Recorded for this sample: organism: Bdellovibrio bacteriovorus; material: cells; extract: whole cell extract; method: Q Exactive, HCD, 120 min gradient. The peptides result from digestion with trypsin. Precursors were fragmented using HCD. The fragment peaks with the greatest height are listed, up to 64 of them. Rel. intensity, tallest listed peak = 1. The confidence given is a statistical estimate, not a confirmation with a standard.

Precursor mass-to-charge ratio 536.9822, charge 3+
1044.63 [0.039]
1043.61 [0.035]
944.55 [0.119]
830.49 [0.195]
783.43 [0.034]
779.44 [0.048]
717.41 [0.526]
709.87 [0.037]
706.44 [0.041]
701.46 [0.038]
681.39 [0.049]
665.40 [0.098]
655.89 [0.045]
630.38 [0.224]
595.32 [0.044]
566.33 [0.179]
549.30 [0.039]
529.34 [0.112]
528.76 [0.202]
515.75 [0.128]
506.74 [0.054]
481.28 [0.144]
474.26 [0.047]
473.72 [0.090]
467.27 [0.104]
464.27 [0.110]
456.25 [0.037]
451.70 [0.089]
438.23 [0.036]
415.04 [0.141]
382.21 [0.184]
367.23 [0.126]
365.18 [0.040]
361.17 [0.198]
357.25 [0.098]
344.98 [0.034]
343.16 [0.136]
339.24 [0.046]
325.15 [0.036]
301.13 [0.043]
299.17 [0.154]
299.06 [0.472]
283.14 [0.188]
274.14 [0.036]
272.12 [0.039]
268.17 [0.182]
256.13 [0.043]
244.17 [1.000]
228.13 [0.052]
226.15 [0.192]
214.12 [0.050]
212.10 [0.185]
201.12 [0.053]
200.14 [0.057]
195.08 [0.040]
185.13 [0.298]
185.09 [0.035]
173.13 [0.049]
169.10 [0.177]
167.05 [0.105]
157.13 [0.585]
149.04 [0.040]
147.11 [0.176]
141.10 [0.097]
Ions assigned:
- y1, 147.11
- y2, 244.17
- y3, 357.25
- y5, 529.34
- y6, 630.38
- y7, 717.41
- y8, 830.49
- y9, 944.55
- y10, 1043.61
- y13(2+), 655.89
- b2, 185.13
- b3, 299.17
- b5, 467.27
- b6, 566.33
- b7, 665.40
- b8, 779.44
- y2-H2O, 226.15
- y3-H2O, 339.24
- b6-NH3, 549.30
- a2, 157.13
- int(PA-CO), 141.10
- int(PA), 169.10
- int(IS-CO), 173.13
- int(IN-CO), 200.14
- int(IS), 201.12
- int(NP), 212.10
- int(VN), 214.12
- int(IN), 228.13
- int(TTA-H2O), 256.13
- int(PAV), 268.17
- int(TTA), 274.14
- int(NPA), 283.14
- int(STTA), 361.17
- int(PAVV), 367.23
- int(NPAV), 382.21
- int(PAVVN), 481.28
Top candidate: AINPAVVNISTTAIPK (99%)
Molecular formula: C72H125N19O22
Calculated monoisotopic mass: 1607.9247 Da
Precursor error: +0.1 ppm
Matched intensity: 73%
Cleavages seen: 12 of 15
Protein match: Probable periplasmic serine endoprotease DegP-like (algY, Q6MJH7)
Neutral mass: 1607.925 Da
Order taken from the database: A1-I2, P4-A5, T12-A13